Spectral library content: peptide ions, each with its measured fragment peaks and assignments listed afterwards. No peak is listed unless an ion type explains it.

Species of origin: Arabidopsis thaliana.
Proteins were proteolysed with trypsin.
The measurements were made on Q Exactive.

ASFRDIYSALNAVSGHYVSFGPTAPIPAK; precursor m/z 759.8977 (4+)
[397.745,10] "y8^2",[461.723,5] "b8-H2O^2",[470.737,4] "b8^2",[497.246,4] "b9-H2O^2",[506.253,4] "b9^2",[525.334,21] "y5",[562.788,3] "b10^2",[577.275,5] "b5",[596.381,9] "y6",[619.813,6] "b11^2",
[655.331,16] "b12^2",[662.365,3] "a6",[690.360,11] "b6",[697.428,11] "y7",[742.899,4] "y14^2",[771.406,4] "y15^2",[794.479,22] "y8",[814.926,9] "y16^2",[825.426,3] "a7",[836.914,3] "b16-NH3^2",
[845.425,19] "b16^2",[851.502,20] "y9",[853.415,15] "b7",[864.463,12] "y17^2",[899.978,11] "y18^2",[918.448,4] "b17-NH3^2",[922.445,15] "b8-H2O",[926.962,22] "b17^2",[940.458,20] "b8",[947.991,7] "y19-H2O^2",
[957.003,27] "y19^2",[967.484,5] "b18-H2O^2",[976.491,26] "b18^2",[983.497,20] "a9",[993.483,5] "b9-H2O",[998.574,9] "y10",[1011.005,24] "b19-H2O^2",[1011.495,100] "b9",[1020.008,23] "b19^2",[1067.586,3] "y11-H2O",
[1084.538,12] "b20-H2O^2",[1085.600,25] "y11",[1093.543,8] "b20^2",[1096.581,9] "a10",[1113.042,8] "b21-H2O^2",[1122.053,33] "b21^2",[1124.578,27] "b10",[1184.672,16] "y12",[1212.598,4] "b23-NH3^2",[1238.620,9] "b11",
[1256.619,3] "b24^2",[1281.667,3] "a12",[1309.663,10] "b12",[1347.737,16] "y13",[1380.728,3] "a13",[1408.724,13] "b13",[1495.755,8] "b14",[1552.786,20] "b15",[1628.849,5] "y16"
Estimated probability: 99%

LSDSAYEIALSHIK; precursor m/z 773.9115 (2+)
[456.216,16] "b5-H2O",[484.290,50] "y4",[597.375,30] "y5",[668.413,82] "y6",[781.500,61] "y7",[910.539,100] "y8",[1144.639,64] "y10",[1231.679,60] "y11",[1346.702,39] "y12"
Estimated probability: 99%